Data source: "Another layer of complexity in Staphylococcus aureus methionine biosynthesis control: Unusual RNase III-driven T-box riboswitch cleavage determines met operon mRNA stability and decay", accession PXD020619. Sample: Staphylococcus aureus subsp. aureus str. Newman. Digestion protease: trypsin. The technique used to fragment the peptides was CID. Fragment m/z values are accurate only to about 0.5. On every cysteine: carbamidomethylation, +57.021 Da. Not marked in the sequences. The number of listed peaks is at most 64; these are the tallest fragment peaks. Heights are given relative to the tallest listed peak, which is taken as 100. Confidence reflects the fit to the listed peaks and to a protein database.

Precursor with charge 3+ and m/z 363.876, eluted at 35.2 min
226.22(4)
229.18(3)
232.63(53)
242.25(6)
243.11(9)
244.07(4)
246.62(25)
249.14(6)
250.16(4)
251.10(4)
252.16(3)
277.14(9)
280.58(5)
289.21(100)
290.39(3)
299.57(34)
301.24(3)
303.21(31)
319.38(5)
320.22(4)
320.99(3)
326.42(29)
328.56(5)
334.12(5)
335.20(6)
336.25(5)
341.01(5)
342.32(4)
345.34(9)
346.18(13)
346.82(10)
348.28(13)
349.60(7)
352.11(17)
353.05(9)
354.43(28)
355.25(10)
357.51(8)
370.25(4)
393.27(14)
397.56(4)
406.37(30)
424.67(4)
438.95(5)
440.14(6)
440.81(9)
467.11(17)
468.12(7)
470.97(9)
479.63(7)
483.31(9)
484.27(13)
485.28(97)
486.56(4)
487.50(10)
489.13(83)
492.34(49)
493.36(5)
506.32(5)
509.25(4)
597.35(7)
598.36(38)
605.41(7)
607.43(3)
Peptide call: GVHVVIDQSK[+8.0142]
Reliability: 99%
Runners-up: none
PTMs: a heavy SILAC label on K10
Bonds covered: 5 of 9
From protein: Aerobic glycerol-3-phosphate dehydrogenase (glpD, Q99UH2)
Protein positions: 254-263
Neutral mass: 1088.606 Da
Residues the ladder does not order: G1-V4, S9-K10
What each peak is:
226.22(4) n/a
229.18(3) n/a
232.63(53) n/a
242.25(6) y2
243.11(9) n/a
244.07(4) n/a
246.62(25) b5²⁺
249.14(6) n/a
250.16(4) n/a
251.10(4) n/a
252.16(3) n/a
277.14(9) n/a
280.58(5) n/a
289.21(100) n/a
290.39(3) n/a
299.57(34) y5²⁺
301.24(3) n/a
303.21(31) b6²⁺
319.38(5) n/a
320.22(4) n/a
320.99(3) n/a
326.42(29) n/a
328.56(5) n/a
334.12(5) n/a
335.20(6) n/a
336.25(5) n/a
341.01(5) n/a
342.32(4) n/a
345.34(9) n/a
346.18(13) n/a
346.82(10) n/a
348.28(13) n/a
349.60(7) n/a
352.11(17) n/a
353.05(9) n/a
354.43(28) n/a
355.25(10) n/a
357.51(8) n/a
370.25(4) y3
393.27(14) b4
397.56(4) n/a
406.37(30) n/a
424.67(4) n/a
438.95(5) n/a
440.14(6) n/a
440.81(9) n/a
467.11(17) n/a
468.12(7) n/a
470.97(9) n/a
479.63(7) n/a
483.31(9) n/a
484.27(13) n/a
485.28(97) y4
486.56(4) n/a
487.50(10) n/a
489.13(83) n/a
492.34(49) b5
493.36(5) b5 isotope
506.32(5) n/a
509.25(4) n/a
597.35(7) n/a
598.36(38) y5
605.41(7) b6
607.43(3) n/a